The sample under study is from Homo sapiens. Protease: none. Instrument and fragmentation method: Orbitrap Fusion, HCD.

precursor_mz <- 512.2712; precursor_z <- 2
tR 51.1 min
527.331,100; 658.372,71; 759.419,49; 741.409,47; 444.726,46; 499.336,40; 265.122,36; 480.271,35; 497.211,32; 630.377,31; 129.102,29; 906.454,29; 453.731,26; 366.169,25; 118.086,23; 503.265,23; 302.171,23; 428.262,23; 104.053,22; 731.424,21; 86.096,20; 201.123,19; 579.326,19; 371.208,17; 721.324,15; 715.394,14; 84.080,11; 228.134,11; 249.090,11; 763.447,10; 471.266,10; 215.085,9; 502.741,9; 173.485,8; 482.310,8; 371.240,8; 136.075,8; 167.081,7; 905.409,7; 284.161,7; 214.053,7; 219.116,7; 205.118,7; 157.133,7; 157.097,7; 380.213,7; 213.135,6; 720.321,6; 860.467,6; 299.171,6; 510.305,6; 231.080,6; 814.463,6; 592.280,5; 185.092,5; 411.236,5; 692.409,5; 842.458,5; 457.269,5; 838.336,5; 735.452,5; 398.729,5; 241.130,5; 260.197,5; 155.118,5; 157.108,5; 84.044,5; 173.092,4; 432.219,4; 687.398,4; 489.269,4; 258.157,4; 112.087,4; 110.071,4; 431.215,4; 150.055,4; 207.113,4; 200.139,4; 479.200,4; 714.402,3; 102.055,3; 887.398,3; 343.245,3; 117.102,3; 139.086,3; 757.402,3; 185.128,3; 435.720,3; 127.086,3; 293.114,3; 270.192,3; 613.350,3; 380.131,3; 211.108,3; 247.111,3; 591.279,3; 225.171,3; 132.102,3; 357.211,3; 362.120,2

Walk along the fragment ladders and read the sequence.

The precursor has m/z 512.2712 and charge 2+, which gives a neutral mass of 1022.528 Da.

From a start of water plus a proton (19.018), the y ions read from the C-terminal end:
y1 118.086: +99.068 = V
y2 265.122: +147.036 = M(+15.99)
y3 366.169: +101.047 = T
y4 497.211: +131.042 = M
Whole peptide (MH+) minus the last y ion: 526.32 = an open gap

From the N-terminus, the b series, with one proton (1.007) as its origin:
b2 258.157: +257.150 = a gap that could be E + K, or R + T
b3 371.240: +113.083 = L/I
b4 428.262: +57.022 = G
b5 527.331: +99.069 = V
b6 658.372: +131.041 = M
b7 759.419: +101.047 = T
b8 906.454: +147.035 = M(+15.99)
Interval from the last b ion to the full peptide (MH+ less H2O): 99.07 = V

From these steps alone: (257.150 Da)LGVMTM(+15.99)V. Mass does not tell L from I, so L stands for either.

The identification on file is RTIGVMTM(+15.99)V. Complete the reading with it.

Gap 257.150 -> RT (257.149)
Its calculated mass is 1022.525 Da, and the precursor gives 1022.528.

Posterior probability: 99%
Fragment ions: imm. L/I = 86.096; imm. M = 104.053; imm. R-NH3 = 112.087; y1 = 118.086; internal-GV-CO = 129.102; internal-GV = 157.097; y2-CH4SO = 201.123; internal-TM(+15.99)-H2O = 231.080; b2-NH3 = 241.130; y2-H2O = 247.111; internal-TM(+15.99) = 249.090; b2 = 258.157; y2 = 265.122; a3 = 343.245; internal-MTM(+15.99)-H2O = 362.120; y3 = 366.169; b7-H2O²⁺ = 371.208; b3 = 371.240; internal-MTM(+15.99) = 380.131; b7²⁺ = 380.213; b4-NH3 = 411.236; b4 = 428.262; b8-H2O²⁺ = 444.726; b8²⁺ = 453.731; y4-H2O = 479.200; parent-CH4SO²⁺ = 480.271; y4 = 497.211; a5 = 499.336; parent-H2O²⁺ = 503.265; b5-NH3 = 510.305; b5 = 527.331; a6 = 630.377; b6 = 658.372; a7 = 731.424; b7-H2O = 741.409; b7 = 759.419; b8-CH4SO = 842.458; b8 = 906.454
Probable second peptide in the scan: VQAYEEPSV (2+, m/z 511.25): y2 = 205.118; b2 = 228.134; b3 = 299.171; y3 = 302.171; y4 = 431.215; b5 = 591.279; b6 = 720.321